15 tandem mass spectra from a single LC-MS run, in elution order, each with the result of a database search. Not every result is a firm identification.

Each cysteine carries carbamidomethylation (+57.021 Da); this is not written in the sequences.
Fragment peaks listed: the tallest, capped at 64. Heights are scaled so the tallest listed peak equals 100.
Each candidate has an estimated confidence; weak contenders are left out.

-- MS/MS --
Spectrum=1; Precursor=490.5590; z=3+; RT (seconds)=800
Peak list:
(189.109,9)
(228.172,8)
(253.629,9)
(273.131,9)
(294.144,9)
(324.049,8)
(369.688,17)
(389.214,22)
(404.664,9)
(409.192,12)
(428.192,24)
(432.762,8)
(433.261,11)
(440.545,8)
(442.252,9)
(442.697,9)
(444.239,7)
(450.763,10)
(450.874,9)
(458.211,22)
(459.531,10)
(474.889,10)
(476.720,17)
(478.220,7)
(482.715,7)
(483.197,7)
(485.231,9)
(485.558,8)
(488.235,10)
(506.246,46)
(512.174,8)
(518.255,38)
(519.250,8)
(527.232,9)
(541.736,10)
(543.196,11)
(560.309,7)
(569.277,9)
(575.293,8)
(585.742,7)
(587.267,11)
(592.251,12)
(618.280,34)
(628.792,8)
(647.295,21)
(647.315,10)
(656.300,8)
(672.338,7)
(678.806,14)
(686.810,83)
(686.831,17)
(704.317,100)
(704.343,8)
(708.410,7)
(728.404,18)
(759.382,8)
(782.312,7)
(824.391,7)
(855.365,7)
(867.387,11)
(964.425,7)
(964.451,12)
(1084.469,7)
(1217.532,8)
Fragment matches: 389.214 (b3), 518.255 (b4), 647.295 (b5)
Sequences that fit:
#1 IFQEENPQT(ph)RK, probability 0.50
#2 S(ph)ENESEAARRIK, probability 0.10
More than one peptide fits the precursor and some of the fragments.

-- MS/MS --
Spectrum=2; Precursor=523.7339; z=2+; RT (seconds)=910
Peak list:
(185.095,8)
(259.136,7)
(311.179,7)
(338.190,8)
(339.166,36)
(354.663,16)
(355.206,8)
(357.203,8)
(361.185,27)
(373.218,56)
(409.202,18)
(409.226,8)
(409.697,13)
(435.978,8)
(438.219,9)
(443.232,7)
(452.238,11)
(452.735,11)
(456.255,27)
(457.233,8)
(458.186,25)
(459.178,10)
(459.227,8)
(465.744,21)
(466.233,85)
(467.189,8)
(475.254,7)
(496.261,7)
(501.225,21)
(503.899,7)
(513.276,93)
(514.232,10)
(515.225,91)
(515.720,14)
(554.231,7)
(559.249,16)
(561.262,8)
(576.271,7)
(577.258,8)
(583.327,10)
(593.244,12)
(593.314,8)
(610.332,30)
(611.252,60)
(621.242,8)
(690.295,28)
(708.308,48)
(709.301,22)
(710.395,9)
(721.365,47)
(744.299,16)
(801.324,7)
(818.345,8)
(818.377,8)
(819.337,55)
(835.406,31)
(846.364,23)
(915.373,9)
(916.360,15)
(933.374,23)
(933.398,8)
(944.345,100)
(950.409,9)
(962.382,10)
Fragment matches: 373.218 (y3), 611.252 (y5), 708.308 (y6), 354.663 (y6++), 339.166 (b4), 259.136 (y2-NH3), 355.206 (y3-H2O), 513.276 (y5-H3PO4), 593.244 (y5-H2O), 610.332 (y6-H3PO4), 690.295 (y6-H2O), 576.271 (b7-H3PO4), 515.225 (precursor-NH3++)
Sequences that fit:
#1 GPSPPAS(ph)PTR, probability 0.90
Species: Homo sapiens

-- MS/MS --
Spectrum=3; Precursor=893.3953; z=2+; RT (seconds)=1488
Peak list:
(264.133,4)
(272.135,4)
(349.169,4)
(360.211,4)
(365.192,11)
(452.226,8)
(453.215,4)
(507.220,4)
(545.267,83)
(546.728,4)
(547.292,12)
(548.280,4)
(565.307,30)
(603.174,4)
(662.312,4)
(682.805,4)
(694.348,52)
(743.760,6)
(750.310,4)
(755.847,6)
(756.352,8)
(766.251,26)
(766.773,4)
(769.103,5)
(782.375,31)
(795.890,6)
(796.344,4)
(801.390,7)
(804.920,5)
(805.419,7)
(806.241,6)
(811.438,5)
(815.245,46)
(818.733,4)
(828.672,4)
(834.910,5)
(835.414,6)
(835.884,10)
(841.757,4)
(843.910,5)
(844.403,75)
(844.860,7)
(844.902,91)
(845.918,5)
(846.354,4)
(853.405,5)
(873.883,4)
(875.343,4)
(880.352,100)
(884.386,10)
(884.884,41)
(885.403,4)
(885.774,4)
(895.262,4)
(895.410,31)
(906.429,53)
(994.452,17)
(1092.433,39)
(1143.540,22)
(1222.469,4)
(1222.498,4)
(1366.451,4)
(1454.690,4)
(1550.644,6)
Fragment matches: 545.267 (y5), 880.352 (y8), 1092.433 (y10), 365.192 (b3), 452.226 (b4), 565.307 (b5), 694.348 (b6), 906.429 (b8), 782.375 (y8-H3PO4), 994.452 (y10-H3PO4), 662.312 (y13-H3PO4++), 547.292 (b5-H2O), 548.280 (b5-NH3), 1143.540 (b11-H3PO4), 844.403 (precursor-H3PO4++), 884.386 (precursor-H2O++), 884.884 (precursor-NH3++), 844.902 (precursor-H3PO4++ iso1)
Sequences that fit:
#1 HVQSLEPDPGT(ph)PGSER, probability 0.90
Species: Homo sapiens

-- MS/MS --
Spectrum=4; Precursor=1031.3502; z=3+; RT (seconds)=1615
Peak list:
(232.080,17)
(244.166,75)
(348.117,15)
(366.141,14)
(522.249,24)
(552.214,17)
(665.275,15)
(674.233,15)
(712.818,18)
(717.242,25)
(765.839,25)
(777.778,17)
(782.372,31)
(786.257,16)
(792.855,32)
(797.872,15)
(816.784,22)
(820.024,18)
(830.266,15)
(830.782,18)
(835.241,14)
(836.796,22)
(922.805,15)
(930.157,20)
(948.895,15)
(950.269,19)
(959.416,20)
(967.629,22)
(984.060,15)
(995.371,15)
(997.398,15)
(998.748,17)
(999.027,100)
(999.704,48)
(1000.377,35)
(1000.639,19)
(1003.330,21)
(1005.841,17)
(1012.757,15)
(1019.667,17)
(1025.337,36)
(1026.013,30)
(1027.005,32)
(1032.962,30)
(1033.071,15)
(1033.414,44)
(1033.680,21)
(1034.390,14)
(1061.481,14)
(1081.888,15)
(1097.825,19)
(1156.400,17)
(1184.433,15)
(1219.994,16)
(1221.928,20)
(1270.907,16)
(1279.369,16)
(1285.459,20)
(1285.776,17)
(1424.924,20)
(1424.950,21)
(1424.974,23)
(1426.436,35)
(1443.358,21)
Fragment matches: 244.166 (y2), 522.249 (y4), 717.242 (y12++), 1270.907 (y21++), 552.214 (b5), 830.266 (b14++), 1424.950 (b24++), 786.257 (y6-H2O), 1221.928 (y21-H3PO4++), 1025.337 (precursor-H2O+++)
Sequences that fit:
#1 HNQGDS(ph)DDDVEETHPMDGNDS(ph)DYDPK, probability 0.20
#2 HNQGDSDDDVEET(ph)HPMDGNDS(ph)DYDPK, probability 0.20
#3 HNQGDS(ph)DDDVEETHPMDGNDSDY(ph)DPK, probability 0.05
#4 HNQGDS(ph)DDDVEET(ph)HPMDGNDSDYDPK, probability 0.05
Same sequence; the site is what is uncertain.

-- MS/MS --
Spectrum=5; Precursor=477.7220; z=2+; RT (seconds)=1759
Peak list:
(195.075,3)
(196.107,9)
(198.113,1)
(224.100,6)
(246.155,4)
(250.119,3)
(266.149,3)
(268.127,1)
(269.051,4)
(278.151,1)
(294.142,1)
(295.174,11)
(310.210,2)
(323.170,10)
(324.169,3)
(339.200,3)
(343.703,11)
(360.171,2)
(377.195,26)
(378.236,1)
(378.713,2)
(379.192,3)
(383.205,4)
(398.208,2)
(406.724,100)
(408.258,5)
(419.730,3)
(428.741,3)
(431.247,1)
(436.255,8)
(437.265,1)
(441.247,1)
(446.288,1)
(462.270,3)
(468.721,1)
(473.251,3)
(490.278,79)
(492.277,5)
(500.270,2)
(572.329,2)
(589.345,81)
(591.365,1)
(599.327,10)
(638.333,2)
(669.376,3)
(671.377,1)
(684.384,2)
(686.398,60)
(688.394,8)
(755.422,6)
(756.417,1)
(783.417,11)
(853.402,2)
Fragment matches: 246.155 (y2), 377.195 (y3), 490.278 (y4), 589.345 (y5), 295.174 (y5++), 686.398 (y6), 343.703 (y6++), 853.402 (y7), 269.051 (b2), 360.171 (y3-NH3), 473.251 (y4-NH3), 669.376 (y6-NH3), 755.422 (y7-H3PO4), 268.127 (b3-H3PO4), 428.741 (precursor-H3PO4++), 468.721 (precursor-H2O++), 310.210 (int(PVI)), 441.247 (int(PVIM))
Sequences that fit:
#1 TS(ph)PVIMAR, probability 0.95
#2 T(ph)SPVIMAR, probability 0.05
Same sequence; the site is what is uncertain.
Species: Homo sapiens

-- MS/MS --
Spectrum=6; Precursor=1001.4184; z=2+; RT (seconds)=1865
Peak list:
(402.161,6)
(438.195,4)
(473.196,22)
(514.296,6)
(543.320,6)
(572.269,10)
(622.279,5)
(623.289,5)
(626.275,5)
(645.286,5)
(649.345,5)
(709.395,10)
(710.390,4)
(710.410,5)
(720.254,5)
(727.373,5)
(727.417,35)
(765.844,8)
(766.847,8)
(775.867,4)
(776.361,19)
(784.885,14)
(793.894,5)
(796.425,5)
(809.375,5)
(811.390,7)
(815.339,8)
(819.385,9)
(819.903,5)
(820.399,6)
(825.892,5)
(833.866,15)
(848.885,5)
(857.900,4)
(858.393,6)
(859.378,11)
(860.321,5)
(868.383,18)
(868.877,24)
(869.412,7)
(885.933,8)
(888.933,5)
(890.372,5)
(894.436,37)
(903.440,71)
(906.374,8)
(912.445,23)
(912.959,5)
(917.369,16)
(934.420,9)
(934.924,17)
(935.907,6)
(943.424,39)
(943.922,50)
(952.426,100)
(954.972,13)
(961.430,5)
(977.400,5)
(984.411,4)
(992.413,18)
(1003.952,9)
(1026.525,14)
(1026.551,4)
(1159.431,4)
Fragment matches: 514.296 (y4), 727.417 (y6), 1026.525 (y9), 649.345 (y12++), 776.361 (y14++), 833.866 (y15++), 917.369 (y16++), 709.395 (y6-H2O), 710.390 (y6-NH3), 912.445 (y8-NH3), 727.373 (y14-H3PO4++), 784.885 (y15-H3PO4++), 868.383 (y16-H3PO4++), 720.254 (b7-H3PO4), 952.426 (precursor-H3PO4++), 992.413 (precursor-H2O++), 868.877 (y16-H3PO4++ iso1)
Sequences that fit:
#1 APS(ph)DSS(ph)LGTPSDGRPELR, probability 0.55
#2 APS(ph)DS(ph)SLGTPSDGRPELR, probability 0.20
#3 APS(ph)DSSLGT(ph)PSDGRPELR, probability 0.15
Same sequence; the site is what is uncertain.
Species: Homo sapiens

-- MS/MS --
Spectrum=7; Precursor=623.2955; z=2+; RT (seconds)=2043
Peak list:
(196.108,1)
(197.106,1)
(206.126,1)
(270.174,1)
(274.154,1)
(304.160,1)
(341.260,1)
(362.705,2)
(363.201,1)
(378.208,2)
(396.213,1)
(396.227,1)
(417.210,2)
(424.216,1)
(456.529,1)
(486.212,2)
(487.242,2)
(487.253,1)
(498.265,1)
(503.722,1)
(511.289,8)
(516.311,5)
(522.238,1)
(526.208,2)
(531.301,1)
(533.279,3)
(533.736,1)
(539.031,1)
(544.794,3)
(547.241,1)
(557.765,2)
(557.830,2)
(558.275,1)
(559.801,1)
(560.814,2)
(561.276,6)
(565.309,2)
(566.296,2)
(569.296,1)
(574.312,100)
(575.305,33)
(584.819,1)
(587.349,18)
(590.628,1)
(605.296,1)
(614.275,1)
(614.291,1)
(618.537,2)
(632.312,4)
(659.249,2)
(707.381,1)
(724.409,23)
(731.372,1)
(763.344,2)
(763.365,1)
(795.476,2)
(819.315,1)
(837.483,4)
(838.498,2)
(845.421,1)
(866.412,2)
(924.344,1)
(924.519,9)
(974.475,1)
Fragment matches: 304.160 (y2), 516.311 (y4), 587.349 (y5), 724.409 (y6), 362.705 (y6++), 837.483 (y7), 924.519 (y8), 511.289 (y9++), 659.249 (b6), 707.381 (y6-NH3), 424.216 (b5-H3PO4), 561.276 (b6-H3PO4), 632.312 (b7-H3PO4), 731.372 (b8-H3PO4), 487.253 (b10-H3PO4++), 574.312 (precursor-H3PO4++), 614.291 (precursor-H2O++)
Sequences that fit:
#1 GS(ph)PSLHAVLER, probability 0.99
Species: Homo sapiens

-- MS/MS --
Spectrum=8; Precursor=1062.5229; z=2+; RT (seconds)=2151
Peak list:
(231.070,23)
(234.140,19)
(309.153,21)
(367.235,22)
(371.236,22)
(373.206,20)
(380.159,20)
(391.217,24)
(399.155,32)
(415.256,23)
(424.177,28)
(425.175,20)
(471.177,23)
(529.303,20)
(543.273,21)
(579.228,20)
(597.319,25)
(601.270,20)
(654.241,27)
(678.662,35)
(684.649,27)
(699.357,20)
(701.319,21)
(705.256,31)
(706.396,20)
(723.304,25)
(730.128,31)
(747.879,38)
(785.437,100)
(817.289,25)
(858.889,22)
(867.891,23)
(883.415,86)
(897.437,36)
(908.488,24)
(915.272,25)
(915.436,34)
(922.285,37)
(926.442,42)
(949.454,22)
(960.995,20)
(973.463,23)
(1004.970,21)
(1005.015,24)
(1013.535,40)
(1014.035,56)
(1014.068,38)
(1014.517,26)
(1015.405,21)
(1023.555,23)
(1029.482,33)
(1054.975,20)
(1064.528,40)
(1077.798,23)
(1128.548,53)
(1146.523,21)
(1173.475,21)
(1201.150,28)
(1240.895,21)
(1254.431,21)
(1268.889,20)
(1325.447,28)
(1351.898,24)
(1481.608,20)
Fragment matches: 371.236 (y3), 883.415 (y7), 915.436 (b8), 1029.482 (b9), 1128.548 (b10), 785.437 (y7-H3PO4), 1013.535 (precursor-H3PO4++), 1014.035 (precursor-H3PO4++ iso1)
Sequences that fit:
#1 KSNLDEEVNVIPPHT(ph)PVR, probability 0.90
Species: Homo sapiens

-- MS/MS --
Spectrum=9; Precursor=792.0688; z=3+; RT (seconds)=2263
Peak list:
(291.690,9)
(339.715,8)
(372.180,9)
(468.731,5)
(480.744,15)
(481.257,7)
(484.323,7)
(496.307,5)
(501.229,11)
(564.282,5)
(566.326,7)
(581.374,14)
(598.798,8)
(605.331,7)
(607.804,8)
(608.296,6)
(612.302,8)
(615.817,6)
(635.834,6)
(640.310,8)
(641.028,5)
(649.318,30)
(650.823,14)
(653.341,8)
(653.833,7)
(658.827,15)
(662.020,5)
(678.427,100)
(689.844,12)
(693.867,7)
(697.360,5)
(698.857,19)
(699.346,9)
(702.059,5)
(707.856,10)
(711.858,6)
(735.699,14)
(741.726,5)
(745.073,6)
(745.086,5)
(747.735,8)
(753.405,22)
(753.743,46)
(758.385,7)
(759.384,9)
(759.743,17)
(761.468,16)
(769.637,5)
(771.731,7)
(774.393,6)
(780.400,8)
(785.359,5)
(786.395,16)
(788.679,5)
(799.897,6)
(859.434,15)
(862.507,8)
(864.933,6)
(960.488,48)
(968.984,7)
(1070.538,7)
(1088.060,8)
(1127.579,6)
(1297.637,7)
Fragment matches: 484.323 (y4), 581.374 (y5), 678.427 (y6), 339.715 (y6++), 859.434 (y7), 960.488 (y8), 480.744 (y8++), 774.393 (y15++), 501.229 (b5), 1070.538 (b11), 1127.579 (b12), 564.282 (b12++), 607.804 (b13++), 707.856 (b15++), 758.385 (b16++), 761.468 (y7-H3PO4), 862.507 (y8-H3PO4), 615.817 (y11-NH3++), 693.867 (y13-NH3++), 864.933 (y17-NH3++), 612.302 (b6-NH3), 598.798 (b13-H2O++), 1297.637 (b14-H2O), 649.318 (b14-H2O++), 698.857 (b15-H2O++), 699.346 (b15-NH3++), 799.897 (b17-H3PO4++), 786.395 (precursor-NH3+++)
Sequences that fit:
#1 EATAQKPTGSVGSTVTT(ph)PPPLVR, probability 0.90
Species: Homo sapiens

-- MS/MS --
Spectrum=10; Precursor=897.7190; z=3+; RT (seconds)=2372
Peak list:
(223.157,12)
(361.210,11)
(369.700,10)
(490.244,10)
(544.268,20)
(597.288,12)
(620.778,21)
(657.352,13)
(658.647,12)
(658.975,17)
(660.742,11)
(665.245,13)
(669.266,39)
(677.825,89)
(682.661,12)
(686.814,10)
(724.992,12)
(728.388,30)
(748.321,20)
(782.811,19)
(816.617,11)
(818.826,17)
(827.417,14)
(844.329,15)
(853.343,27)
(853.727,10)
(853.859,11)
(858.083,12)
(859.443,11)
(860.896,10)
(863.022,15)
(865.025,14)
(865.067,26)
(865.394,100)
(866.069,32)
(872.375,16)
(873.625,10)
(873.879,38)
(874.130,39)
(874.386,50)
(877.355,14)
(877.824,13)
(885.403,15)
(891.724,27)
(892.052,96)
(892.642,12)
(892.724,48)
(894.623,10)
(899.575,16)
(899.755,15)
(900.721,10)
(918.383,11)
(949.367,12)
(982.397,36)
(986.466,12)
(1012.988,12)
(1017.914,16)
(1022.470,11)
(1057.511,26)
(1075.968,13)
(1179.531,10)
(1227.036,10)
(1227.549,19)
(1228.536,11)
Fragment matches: 544.268 (y5), 657.352 (y6), 728.388 (y7), 986.466 (y9), 1057.511 (y10), 677.825 (y13++), 669.266 (b11++), 853.343 (b15++), 982.397 (b17++), 1017.914 (b18++), 620.778 (y12-NH3++), 660.742 (b11-NH3++), 844.329 (b15-H2O++), 865.067 (precursor-H3PO4+++), 891.724 (precursor-H2O+++), 892.052 (precursor-NH3+++)
Sequences that fit:
#1 T(ph)HTDSSEKELEPEAAEEALENGPK, probability 0.85
Species: Homo sapiens

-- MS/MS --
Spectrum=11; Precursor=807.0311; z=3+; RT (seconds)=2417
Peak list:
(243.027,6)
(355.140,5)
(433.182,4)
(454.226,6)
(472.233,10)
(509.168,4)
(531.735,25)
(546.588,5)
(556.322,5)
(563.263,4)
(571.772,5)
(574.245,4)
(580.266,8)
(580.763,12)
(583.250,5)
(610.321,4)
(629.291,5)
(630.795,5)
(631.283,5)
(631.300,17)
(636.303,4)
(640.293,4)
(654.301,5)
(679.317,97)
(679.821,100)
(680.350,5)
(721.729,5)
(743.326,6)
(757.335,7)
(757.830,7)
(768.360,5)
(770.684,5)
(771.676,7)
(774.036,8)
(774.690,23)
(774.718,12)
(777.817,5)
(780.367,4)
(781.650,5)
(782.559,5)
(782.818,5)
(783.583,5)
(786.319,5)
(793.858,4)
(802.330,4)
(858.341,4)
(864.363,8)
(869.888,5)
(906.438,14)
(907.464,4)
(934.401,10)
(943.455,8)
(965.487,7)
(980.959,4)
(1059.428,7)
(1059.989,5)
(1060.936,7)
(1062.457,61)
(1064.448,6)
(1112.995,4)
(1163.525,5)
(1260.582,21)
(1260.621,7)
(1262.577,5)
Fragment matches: 906.438 (y8), 1163.525 (y10), 1260.582 (y11), 630.795 (y11++), 679.317 (y12++), 934.401 (b8), 1062.457 (b9), 531.735 (b9++), 580.266 (b10++), 757.335 (b13++), 869.888 (b15++), 355.140 (int(PPC)), 679.821 (y12++ iso1), 757.830 (b13++ iso1)
Sequences that fit:
#1 T(ph)PSLRSPDQPPPCPQFMAQGK, probability 0.40
#2 TPSLRS(ph)PDQPPPCPQFMAQGK, probability 0.35
#3 TPS(ph)LRSPDQPPPCPQFMAQGK, probability 0.10
Same sequence; the site is what is uncertain.
Species: Homo sapiens

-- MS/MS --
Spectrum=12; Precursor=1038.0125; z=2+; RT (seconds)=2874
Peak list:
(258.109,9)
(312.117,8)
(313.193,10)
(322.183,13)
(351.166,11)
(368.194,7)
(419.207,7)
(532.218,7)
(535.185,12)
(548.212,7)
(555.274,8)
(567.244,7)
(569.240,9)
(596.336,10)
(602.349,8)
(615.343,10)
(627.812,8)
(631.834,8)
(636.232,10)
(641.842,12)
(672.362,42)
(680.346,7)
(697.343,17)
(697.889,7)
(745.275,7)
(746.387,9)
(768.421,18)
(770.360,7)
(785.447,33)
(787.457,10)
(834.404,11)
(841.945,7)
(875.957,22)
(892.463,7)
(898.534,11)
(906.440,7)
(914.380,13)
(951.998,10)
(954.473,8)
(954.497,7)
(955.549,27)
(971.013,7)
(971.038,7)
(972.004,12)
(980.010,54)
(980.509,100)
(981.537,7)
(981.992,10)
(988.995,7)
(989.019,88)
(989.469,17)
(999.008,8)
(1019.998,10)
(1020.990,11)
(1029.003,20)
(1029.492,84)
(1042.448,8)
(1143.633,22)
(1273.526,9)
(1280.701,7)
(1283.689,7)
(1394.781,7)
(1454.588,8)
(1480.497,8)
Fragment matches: 615.343 (y5), 672.362 (y6), 785.447 (y7), 898.534 (y8), 955.549 (y9), 1143.633 (y11), 1280.701 (y12), 768.421 (y7-NH3), 631.834 (y12-H2O++), 368.194 (b4-H3PO4), 535.185 (b5-H2O), 697.343 (b7-H3PO4), 834.404 (b8-H3PO4), 914.380 (b8-H2O), 1273.526 (b12-NH3), 770.360 (b15-H2O++), 989.019 (precursor-H3PO4++), 1029.003 (precursor-H2O++), 1029.492 (precursor-NH3++)
Sequences that fit:
#1 QVS(ph)ASELHTSGILGPETLR, probability 0.45
#2 QVSAS(ph)ELHTSGILGPETLR, probability 0.45
Same sequence; the site is what is uncertain.
Species: Homo sapiens

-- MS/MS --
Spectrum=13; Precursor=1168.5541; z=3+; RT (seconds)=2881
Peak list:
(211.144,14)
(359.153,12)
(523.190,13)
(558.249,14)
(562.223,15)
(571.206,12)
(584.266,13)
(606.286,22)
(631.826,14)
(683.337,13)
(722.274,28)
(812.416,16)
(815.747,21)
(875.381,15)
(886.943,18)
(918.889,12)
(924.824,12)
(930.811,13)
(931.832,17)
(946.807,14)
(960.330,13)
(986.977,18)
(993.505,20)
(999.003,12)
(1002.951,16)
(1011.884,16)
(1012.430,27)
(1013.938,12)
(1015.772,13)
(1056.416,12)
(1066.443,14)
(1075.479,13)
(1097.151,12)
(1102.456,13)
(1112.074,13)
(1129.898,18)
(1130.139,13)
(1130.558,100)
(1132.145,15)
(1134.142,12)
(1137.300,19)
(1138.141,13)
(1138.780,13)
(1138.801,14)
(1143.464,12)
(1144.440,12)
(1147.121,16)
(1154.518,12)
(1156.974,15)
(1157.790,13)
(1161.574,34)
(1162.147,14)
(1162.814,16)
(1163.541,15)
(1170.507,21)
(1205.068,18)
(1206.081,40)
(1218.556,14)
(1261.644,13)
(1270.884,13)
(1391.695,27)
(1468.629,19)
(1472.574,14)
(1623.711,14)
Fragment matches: 1161.574 (y22++), 1205.068 (y23++), 1261.644 (y24++), 1391.695 (y26++), 359.153 (b4), 722.274 (b7), 1623.711 (b15), 631.826 (y11-NH3++)
Sequences that fit:
#1 AEASS(ph)PVPYLSPETNPASSTSAVNHNVNLTNVR, probability 0.50
#2 AEAS(ph)SPVPYLSPETNPASSTSAVNHNVNLTNVR, probability 0.10
Same sequence; the site is what is uncertain.

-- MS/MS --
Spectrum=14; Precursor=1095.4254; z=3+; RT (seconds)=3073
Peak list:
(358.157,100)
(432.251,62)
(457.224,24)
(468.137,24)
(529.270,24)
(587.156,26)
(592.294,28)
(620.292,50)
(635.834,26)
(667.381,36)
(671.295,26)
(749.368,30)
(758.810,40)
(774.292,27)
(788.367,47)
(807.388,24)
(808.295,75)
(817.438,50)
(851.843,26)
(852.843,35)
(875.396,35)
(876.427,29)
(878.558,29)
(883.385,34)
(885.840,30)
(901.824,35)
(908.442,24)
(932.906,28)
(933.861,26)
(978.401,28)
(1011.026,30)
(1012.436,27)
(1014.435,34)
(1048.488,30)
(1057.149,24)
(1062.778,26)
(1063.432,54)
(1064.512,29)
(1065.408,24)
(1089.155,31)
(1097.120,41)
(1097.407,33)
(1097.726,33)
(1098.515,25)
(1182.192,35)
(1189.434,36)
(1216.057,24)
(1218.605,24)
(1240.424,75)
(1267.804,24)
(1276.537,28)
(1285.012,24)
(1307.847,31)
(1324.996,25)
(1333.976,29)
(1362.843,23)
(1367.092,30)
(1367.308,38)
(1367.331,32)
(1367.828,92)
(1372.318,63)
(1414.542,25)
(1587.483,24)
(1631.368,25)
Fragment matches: 432.251 (y4), 875.396 (y8), 358.157 (b3), 457.224 (b4), 620.292 (b5), 758.810 (y14-H3PO4++), 851.843 (y15-H3PO4++), 788.367 (b7-H2O), 592.294 (a5)
Sequences that fit:
#1 EDIVYSVTCEQCWPES(ph)GECGPCEASVR, probability 0.90
Species: Homo sapiens

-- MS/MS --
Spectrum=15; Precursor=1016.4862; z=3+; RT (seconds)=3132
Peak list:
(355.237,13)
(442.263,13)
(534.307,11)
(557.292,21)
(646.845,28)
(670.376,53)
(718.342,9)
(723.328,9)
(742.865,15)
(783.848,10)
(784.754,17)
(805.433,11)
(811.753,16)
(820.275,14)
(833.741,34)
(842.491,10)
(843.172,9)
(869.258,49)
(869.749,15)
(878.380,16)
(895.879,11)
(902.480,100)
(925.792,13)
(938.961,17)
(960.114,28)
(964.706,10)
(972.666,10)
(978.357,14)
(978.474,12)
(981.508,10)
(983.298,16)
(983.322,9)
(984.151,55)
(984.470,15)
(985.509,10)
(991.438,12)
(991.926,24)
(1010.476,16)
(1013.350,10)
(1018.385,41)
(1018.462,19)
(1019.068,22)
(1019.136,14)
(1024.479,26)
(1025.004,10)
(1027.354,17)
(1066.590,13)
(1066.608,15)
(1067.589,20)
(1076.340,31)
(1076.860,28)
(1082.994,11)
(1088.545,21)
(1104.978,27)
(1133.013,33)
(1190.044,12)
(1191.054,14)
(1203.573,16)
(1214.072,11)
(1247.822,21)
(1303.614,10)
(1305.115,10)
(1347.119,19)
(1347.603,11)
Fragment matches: 1066.608 (y11), 646.845 (y13++), 1024.479 (y19++), 1303.614 (y24++), 1347.119 (y25++), 355.237 (b4), 442.263 (b5), 557.292 (b6), 670.376 (b7), 878.380 (b16++), 991.438 (b18++), 1010.476 (precursor-H2O+++)
Sequences that fit:
#1 GLLASDLNTDGDM(ox)RVT(ph)PEPGAGPTQGLLR, probability 0.85
Species: Homo sapiens

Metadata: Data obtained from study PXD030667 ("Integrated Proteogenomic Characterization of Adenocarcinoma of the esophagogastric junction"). Source organism: Homo sapiens. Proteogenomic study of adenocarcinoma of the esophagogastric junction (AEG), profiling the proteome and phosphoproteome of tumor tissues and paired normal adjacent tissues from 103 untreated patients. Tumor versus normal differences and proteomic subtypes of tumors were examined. Cleavage enzyme: trypsin. Source instrument: autoflex.